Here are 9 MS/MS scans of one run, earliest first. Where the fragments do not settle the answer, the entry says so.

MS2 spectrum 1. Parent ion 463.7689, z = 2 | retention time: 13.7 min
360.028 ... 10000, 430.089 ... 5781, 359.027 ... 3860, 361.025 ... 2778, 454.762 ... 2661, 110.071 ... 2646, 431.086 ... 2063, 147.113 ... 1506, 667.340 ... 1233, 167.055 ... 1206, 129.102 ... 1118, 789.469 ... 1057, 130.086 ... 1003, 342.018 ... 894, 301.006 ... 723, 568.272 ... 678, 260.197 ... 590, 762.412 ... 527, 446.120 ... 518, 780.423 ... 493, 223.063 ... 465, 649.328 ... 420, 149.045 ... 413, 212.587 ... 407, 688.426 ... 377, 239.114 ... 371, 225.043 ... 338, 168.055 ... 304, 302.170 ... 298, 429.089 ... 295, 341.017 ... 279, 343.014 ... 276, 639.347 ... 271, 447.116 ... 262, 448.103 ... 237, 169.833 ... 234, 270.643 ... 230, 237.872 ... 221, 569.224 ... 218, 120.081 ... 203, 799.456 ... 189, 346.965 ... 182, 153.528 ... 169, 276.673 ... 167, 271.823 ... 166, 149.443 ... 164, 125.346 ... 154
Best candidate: HTK[Lactyl]EVLK [90%]
Mods: lactylation on K3; Intensity explained: 31%; Backbone bonds with an ion: 5 of 6; Residues the ladder does not order: K3-E4
Marked peaks:
imm(H)	110.071
y1-H2O	129.102
y1-NH3	130.086
y1	147.113
b2	239.114
y2	260.197
p-H2O²⁺	454.762
b4	568.272
a5	639.347
b5-H2O	649.328
b5	667.340
y5	688.426
b6-H2O	762.412
b6	780.423
y6	789.469

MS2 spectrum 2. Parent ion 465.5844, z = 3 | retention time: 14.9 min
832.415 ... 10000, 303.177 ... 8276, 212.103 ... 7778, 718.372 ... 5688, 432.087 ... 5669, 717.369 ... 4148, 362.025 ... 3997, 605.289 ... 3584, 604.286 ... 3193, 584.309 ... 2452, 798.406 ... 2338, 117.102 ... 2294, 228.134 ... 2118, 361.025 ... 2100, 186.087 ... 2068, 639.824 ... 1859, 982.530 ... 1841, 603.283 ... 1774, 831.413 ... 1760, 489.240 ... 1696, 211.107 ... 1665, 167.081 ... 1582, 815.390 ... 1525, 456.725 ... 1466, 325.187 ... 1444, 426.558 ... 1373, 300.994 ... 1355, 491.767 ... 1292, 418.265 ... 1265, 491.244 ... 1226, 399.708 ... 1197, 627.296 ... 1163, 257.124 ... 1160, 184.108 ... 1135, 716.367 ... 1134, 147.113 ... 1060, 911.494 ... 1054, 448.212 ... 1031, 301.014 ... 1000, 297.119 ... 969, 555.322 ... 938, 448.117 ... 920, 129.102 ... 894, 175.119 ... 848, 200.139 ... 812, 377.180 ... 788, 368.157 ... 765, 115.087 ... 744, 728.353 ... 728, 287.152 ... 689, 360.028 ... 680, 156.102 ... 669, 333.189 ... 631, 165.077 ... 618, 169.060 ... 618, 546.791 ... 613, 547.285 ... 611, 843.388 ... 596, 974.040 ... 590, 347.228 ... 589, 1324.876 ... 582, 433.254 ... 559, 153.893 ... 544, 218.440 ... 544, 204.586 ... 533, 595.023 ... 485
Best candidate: VQGQALDQHAK[Lactyl]K [90%]
Mods: lactylation on K11; Intensity explained: 21%; Backbone bonds with an ion: 8 of 11; Residues the ladder does not order: V1-Q2, G3-Q4, D7-Q8
Marked peaks:
y1-H2O	129.102
y1	147.113
a2	200.139
b2-NH3	211.107
b2	228.134
y2	347.228
y6²⁺	399.708
y3	418.265
b9²⁺	489.240
y8²⁺	491.767
y9-H2O²⁺	546.791
y9-NH3²⁺	547.285
y4	555.322
y10²⁺	584.309
y11-NH3²⁺	639.824
y6	798.406
y7	911.494
y8	982.530

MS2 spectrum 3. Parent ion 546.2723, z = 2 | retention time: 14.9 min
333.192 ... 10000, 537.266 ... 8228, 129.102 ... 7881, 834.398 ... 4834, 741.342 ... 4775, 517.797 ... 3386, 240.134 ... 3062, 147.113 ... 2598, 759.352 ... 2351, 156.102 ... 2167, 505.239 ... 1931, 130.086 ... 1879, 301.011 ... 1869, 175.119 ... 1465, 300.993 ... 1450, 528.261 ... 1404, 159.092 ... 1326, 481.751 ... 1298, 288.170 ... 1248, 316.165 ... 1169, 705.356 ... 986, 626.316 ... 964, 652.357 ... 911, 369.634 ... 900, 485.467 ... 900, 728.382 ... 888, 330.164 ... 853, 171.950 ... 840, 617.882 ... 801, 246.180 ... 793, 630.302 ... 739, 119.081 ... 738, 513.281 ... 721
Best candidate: EKEK[Lactyl]GDWK [75%]
Marked peaks:
y1-H2O	129.102
y1-NH3	130.086
y1	147.113
imm(W)	159.092
b2-H2O	240.134
y2-NH3	316.165
int(EK[Lactyl])	330.164
y2	333.192
y7²⁺	481.751
y4	505.239
p-H2O²⁺	537.266
b5-H2O	626.316
y5	705.356
b6-H2O	741.342
b6	759.352
y6	834.398

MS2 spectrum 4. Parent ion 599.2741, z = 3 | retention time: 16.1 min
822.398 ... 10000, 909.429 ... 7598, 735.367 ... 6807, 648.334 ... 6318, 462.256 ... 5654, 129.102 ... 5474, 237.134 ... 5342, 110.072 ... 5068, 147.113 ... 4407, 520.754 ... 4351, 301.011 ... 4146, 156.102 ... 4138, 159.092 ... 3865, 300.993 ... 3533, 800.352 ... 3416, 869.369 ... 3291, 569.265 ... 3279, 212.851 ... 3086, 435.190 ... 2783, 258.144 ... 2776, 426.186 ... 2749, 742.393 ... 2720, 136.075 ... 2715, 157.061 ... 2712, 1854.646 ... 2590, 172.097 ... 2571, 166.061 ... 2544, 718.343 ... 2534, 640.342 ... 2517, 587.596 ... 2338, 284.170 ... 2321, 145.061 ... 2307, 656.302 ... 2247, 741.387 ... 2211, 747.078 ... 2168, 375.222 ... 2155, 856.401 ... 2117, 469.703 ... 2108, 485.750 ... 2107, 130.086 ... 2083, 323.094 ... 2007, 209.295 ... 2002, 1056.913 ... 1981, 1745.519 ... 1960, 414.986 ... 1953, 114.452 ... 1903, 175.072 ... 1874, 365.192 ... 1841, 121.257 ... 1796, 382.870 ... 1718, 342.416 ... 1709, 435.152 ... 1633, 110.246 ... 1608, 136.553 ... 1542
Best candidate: SGK[Lactyl]HSSSGSSSSWSVEK [90%]
Mods: lactylation on K3; Intensity explained: 51%; Backbone bonds with an ion: 11 of 16; Residues the ladder does not order: S1-G2, K3-S5, S7-G8, V15-E16
Marked peaks:
imm(H)	110.072
y1-H2O	129.102
y1-NH3	130.086
b2	145.061
y1	147.113
int(SS-H2O)	157.061
imm(W)	159.092
int(SS)	175.072
y2-H2O	258.144
y3	375.222
b9-H2O²⁺	435.190
y4	462.256
b5	569.265
y5	648.334
b6	656.302
y6-NH3	718.343
y6	735.367
b8	800.352
y7	822.398
b9-H2O	869.369
y8	909.429

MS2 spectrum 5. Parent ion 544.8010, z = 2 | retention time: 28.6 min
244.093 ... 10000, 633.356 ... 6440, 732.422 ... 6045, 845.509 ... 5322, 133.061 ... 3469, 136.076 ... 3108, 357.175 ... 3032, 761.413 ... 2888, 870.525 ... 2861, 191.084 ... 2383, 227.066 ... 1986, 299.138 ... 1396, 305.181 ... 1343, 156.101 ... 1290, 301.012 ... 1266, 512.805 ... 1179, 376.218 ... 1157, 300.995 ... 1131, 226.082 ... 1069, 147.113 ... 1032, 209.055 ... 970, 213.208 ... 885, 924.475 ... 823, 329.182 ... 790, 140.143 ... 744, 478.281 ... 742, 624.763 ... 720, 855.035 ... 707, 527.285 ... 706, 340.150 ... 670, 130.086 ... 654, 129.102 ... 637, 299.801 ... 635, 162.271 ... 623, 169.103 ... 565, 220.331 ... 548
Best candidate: DQLVGK[Lactyl]ATGK [90%]
Mods: lactylation on K6; Intensity explained: 60%; Backbone bonds with an ion: 6 of 9; Residues the ladder does not order: D1-Q2, G5-K6, T8-G9
Marked peaks:
y1-H2O	129.102
y1-NH3	130.086
y1	147.113
b2-H2O	226.082
b2-NH3	227.066
b2	244.093
y3	305.181
a3	329.182
b3-NH3	340.150
b3	357.175
y4	376.218
y9-H2O²⁺	478.281
y6	633.356
y7	732.422
y8	845.509
b9-H2O	924.475

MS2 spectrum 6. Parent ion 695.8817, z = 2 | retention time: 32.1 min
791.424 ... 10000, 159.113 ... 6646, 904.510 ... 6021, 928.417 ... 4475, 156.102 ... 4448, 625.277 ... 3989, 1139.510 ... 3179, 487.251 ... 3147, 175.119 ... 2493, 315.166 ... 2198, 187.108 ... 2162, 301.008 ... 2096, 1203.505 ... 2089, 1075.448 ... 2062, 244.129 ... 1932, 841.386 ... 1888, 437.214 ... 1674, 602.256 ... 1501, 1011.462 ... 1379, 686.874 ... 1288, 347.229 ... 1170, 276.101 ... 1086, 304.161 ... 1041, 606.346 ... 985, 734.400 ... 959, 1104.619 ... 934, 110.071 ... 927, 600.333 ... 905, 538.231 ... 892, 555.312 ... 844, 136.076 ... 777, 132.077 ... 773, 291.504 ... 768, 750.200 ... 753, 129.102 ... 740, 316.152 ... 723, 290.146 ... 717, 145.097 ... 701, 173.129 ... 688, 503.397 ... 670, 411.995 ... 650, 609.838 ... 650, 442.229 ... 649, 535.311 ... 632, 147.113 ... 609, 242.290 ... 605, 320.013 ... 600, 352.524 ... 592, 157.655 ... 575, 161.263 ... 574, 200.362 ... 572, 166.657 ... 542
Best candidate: ATNK[Lactyl]LGQATSSIK [90%]
Mods: lactylation on K4; Intensity explained: 32%; Backbone bonds with an ion: 9 of 12; Residues the ladder does not order: A1-T2, T9-S10, S11-I12
Marked peaks:
y1-H2O	129.102
a2	145.097
y1	147.113
y3	347.229
b4	487.251
y5	535.311
b5	600.333
y6	606.346
y11²⁺	609.838
p-H2O²⁺	686.874
y7	734.400
y8	791.424
y9	904.510
y10	1104.619

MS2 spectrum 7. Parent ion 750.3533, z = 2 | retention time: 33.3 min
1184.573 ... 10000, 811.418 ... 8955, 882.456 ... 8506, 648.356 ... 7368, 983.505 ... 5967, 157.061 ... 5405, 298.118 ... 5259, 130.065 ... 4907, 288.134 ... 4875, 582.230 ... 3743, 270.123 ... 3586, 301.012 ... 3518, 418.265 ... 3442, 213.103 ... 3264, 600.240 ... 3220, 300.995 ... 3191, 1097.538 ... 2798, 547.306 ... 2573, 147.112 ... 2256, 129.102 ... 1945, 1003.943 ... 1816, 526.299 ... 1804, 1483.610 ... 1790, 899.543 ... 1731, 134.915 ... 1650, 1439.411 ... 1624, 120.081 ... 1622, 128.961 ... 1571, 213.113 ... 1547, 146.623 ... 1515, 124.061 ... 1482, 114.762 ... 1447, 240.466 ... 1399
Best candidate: EWSNTAYTEAK[Lactyl]K [90%]
Mods: lactylation on K11; Intensity explained: 58%; Backbone bonds with an ion: 9 of 11; Residues the ladder does not order: E1-W2, A10-K11
Marked peaks:
y1-H2O	129.102
y1	147.112
a2	288.134
b2-H2O	298.118
y3	418.265
y4	547.306
b5-H2O	600.240
y5	648.356
y6	811.418
y7	882.456
y8	983.505
y9	1097.538
y10	1184.573

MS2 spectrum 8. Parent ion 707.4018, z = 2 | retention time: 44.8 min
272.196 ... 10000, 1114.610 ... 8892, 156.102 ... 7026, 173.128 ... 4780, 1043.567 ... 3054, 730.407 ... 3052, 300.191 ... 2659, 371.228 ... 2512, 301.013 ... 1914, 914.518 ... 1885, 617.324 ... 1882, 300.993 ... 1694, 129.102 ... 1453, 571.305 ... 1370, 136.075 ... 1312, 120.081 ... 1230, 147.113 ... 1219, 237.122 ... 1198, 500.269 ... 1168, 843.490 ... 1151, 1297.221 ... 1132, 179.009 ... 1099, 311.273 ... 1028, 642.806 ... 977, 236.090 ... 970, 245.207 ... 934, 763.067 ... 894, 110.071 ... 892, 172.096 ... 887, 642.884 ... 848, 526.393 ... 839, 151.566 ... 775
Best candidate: K[Lactyl]VAEALIDNAAVK [90%]
Mods: lactylation on K1; Intensity explained: 64%; Backbone bonds with an ion: 7 of 12; Residues the ladder does not order: K1-V2, D8-V12
Marked peaks:
y1-H2O	129.102
y1	147.113
a1	173.128
a2	272.196
b2	300.191
b3	371.228
b4	500.269
b5	571.305
y6	617.324
y7	730.407
y8	843.490
y9	914.518
y10	1043.567
y11	1114.610

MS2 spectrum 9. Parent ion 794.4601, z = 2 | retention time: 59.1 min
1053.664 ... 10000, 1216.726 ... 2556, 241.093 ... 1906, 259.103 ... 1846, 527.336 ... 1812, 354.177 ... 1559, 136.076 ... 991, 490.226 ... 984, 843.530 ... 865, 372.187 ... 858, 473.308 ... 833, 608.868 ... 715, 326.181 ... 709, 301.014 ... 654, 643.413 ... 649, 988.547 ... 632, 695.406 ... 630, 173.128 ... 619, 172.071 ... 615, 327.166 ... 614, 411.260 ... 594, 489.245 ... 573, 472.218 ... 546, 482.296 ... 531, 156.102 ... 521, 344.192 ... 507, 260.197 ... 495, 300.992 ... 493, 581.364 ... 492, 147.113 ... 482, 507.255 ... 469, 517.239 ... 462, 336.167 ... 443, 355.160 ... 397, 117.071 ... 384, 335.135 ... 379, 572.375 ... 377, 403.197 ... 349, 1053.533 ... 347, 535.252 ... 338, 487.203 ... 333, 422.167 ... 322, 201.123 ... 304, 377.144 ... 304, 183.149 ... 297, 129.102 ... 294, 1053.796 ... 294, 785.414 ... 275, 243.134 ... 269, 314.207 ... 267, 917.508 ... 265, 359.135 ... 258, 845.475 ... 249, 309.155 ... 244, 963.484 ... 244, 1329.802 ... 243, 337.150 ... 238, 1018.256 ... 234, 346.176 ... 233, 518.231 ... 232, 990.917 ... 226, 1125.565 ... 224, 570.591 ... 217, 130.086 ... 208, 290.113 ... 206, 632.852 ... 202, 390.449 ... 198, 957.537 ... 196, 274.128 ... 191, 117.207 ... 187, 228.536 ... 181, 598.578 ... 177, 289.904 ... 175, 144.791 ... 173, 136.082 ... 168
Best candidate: GNSLYPIK[Lactyl]AVNVLK [90%]
Mods: lactylation on K8; Intensity explained: 69%; Backbone bonds with an ion: 10 of 13; Residues the ladder does not order: G1-N2, P6-I7, N11-V12
Marked peaks:
y1-H2O	129.102
y1-NH3	130.086
imm(Y)	136.076
y1	147.113
b2	172.071
int(SL-CO)	173.128
int(SL)	201.123
b3-H2O	241.093
b3	259.103
y2	260.197
int(IK[Lactyl])	314.207
a4	344.192
b4-H2O	354.177
b4-NH3	355.160
b4	372.187
int(PIK[Lactyl])	411.260
y4	473.308
int(PIK[Lactyl]A)	482.296
a5	507.255
b5-H2O	517.239
y9²⁺	527.336
b5	535.252
y5	572.375
int(PIK[Lactyl]AV)	581.364
y10²⁺	608.868
y6	643.413
int(PIK[Lactyl]AVN)	695.406
y7	843.530
y9	1053.664
y10	1216.726
y11	1329.802

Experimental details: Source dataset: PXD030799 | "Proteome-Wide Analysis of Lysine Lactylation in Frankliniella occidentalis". The analysed material came from Frankliniella sp. BIOUG14947-G11. Sample details: material: whole insect; extract: anti-lactyllysine immunoaffinity enrichment. Enzymatic digestion was performed using trypsin. The measurements used Q Exactive HF as the mass spectrometer and HCD for fragmentation.